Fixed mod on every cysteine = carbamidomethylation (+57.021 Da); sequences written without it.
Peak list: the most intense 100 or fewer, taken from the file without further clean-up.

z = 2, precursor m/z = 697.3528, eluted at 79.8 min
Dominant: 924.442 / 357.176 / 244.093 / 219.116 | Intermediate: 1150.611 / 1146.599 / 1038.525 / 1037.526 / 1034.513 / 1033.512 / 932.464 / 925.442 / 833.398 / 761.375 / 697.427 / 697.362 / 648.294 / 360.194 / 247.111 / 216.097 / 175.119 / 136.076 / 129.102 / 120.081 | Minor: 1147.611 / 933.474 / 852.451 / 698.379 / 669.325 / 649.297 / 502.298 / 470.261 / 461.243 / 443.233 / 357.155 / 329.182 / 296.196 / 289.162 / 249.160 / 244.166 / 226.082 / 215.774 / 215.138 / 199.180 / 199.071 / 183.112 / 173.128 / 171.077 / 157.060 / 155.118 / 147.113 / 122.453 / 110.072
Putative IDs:
1. NELIYITEENR (very strong, 99%)
Error: +1.8 ppm; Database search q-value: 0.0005; Measured neutral mass: 1392.691 Da; Residues whose order the peaks leave open: N1-E2, T7-E9
Marked peaks: 136.076 (imm Y) | 175.119 (y1) | 215.138 (int. IT) | 216.097 (a2) | 226.082 (b2-H2O) | 244.093 (b2) | 289.162 (y2) | 329.182 (a3) | 357.176 (b3) | 470.261 (b4) | 648.294 (y5) | 649.297 (y5 isotope) | 761.375 (y6) | 924.442 (y7) | 925.442 (y7 isotope) | 1037.526 (y8) | 1038.525 (y8 isotope) | 1150.611 (y9)

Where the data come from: The peptides come from proteins digested with trypsin. Instrument of acquisition: Q Exactive HF.